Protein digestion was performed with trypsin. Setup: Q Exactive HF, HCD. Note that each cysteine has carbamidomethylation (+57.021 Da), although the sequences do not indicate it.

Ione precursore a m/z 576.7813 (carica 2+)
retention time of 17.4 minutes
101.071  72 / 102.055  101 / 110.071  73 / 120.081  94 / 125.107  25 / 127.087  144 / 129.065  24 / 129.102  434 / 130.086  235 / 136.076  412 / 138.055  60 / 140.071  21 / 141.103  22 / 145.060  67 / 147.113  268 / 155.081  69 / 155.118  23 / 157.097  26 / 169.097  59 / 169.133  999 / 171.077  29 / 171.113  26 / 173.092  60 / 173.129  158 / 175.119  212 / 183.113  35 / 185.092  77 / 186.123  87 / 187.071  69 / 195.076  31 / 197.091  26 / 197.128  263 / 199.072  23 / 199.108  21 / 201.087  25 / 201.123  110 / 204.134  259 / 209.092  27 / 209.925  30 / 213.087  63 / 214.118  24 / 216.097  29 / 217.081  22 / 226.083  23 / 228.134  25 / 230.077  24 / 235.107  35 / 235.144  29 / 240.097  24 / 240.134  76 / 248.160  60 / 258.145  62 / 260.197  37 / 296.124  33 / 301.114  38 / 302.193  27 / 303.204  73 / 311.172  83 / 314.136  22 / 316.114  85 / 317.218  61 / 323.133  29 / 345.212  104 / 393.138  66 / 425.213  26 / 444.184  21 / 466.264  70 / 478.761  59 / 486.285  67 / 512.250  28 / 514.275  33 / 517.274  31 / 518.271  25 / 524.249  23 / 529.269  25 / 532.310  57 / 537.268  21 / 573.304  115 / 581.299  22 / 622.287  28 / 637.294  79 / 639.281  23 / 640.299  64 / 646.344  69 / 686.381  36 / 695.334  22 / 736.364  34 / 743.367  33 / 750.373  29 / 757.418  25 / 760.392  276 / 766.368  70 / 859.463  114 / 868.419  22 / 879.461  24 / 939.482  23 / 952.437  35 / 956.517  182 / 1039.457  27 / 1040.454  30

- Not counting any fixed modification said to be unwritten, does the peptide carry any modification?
  No modifications to list.

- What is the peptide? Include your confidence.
  #1 LSGEANDYVGK (0.99)

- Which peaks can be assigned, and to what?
  147.11 -> y1+, 204.13 -> y2+, 303.20 -> y3+, 466.26 -> y4+, 581.30 -> y5+, 695.33 -> y6+, 766.37 -> y7+, 952.44 -> y9+, 1039.46 -> y10+, 201.12 -> b2+, 258.15 -> b3+, 129.10 -> y1-H2O+, 130.09 -> y1-NH3+, 186.12 -> y2-H2O+, 183.11 -> b2-H2O+, 240.13 -> b3-H2O+, 173.13 -> a2+, 301.11 -> internal AND, 393.14 -> internal NDY, 102.06 -> imm E, 136.08 -> imm Y, 1040.45 -> y10+ iso1

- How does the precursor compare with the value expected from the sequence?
  Calculated m/z 576.7802 implies an error of +1.9 ppm.

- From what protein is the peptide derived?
  Glutamate synthase subunit alpha (PTTT1_LOCUS3076, A0A8J9RYG8), residues 329 to 339.